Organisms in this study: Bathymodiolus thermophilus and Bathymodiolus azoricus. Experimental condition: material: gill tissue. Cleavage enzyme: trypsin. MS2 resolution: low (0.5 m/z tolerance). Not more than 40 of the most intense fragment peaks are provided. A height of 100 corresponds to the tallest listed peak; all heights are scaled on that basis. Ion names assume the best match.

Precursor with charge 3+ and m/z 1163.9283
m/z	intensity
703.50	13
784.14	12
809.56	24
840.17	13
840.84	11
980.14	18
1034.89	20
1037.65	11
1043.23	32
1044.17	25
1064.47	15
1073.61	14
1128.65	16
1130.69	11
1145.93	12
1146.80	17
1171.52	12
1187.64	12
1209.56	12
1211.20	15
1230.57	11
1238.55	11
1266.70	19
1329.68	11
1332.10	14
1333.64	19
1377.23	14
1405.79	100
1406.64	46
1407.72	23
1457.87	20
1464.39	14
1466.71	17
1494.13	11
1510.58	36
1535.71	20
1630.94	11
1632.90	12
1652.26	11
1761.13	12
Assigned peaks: 1405.79 [y13] | 1406.64 [y13 isotope] | 1043.23 [b20^2] | 809.56 [y7] | 703.50 [y13^2] | 1632.90 [y15] | 1230.57 [b11] | 1329.68 [b12] | 1037.65 [y20^2] | 1130.69 [y22^2]
Suggested sequence: IETESGIHSIYVSGGVVEVQPDAVTIFSDTAIR - strong
Modifications: none
Molecular formula: C154H245N39O53
Theoretical neutral mass: 3488.7675 Da
Mass error: -1.3 ppm
Intensity explained: 36%
Cleavages seen: 6 of 32
Residues the ladder does not order: I1-Y11, G14-E18, V19-Q20, P21-I26, F27-R33